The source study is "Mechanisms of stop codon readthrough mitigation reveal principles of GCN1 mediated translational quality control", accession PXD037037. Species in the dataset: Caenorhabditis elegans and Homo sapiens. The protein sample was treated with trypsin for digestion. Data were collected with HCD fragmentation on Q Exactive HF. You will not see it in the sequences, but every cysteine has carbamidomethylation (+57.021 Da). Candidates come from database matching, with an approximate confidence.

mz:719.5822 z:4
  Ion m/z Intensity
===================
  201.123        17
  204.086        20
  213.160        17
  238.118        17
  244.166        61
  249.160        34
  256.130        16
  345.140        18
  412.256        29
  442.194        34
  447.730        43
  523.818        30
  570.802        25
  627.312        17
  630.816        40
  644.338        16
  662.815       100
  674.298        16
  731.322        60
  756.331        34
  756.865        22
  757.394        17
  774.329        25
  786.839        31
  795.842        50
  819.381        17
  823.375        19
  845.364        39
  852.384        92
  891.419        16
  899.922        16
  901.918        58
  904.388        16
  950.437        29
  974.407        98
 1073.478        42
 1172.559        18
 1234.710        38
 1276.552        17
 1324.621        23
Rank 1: KENEDASAEVVIENAEDKEEEEGSPK
Reliability: probable, 90%
Molecular formula: C117H187N31O53
Mass error: +3.7 ppm
Explained intensity: 48%
Cleavages seen: 11 of 25
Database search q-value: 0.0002
Species: Caenorhabditis elegans
Observed mass: 2874.300 Da
Order not fixed by the main ion series: K1-S7, E16-K18, E19-S24, P25-K26
Fragment ions:
213.16: int VI
244.17: y2
345.14: int DASA
674.30: y12++
731.32: y13++
774.33: b7
786.84: y14-H2O++
795.84: y14++
845.36: b8
852.38: y15++
901.92: y16++
904.39: y8
974.41: b9
1073.48: b10
1276.55: y11